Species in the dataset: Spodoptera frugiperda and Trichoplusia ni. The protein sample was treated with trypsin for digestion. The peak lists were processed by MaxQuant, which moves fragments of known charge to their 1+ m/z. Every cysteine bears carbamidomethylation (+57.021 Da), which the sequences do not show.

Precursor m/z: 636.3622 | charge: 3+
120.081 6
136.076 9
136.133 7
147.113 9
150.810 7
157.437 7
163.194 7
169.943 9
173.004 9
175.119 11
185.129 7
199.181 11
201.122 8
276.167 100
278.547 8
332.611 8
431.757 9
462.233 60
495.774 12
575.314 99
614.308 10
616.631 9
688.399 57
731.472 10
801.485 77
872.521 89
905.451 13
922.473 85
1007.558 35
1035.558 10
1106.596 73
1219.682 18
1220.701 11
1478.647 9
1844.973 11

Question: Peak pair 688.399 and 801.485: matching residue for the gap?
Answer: Delta = 113.086; match: leucine or isoleucine (L/I) (residue mass 113.084).

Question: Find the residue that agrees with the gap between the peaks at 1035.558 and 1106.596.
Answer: The two peaks differ by 71.038; this matches alanine (A), residue mass 71.037.

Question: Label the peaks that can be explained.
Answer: 175.119 = y1 +R | 276.167 = y2 +T | 462.233 = y4 +AD | 575.314 = y5 +I | 688.399 = y6 +I | 801.485 = y7 +L | 872.521 = y8 +A | 201.122 = b2 +IS | 922.473 = b9 | 1035.558 = b10 +I | 1106.596 = b11 +A | 1219.682 = b12 +L | 905.451 = b9-17 | 1007.558 = a10 | 185.129 = internal AL

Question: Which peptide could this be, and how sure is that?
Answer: ISALTHANNIALIIADTR (99%)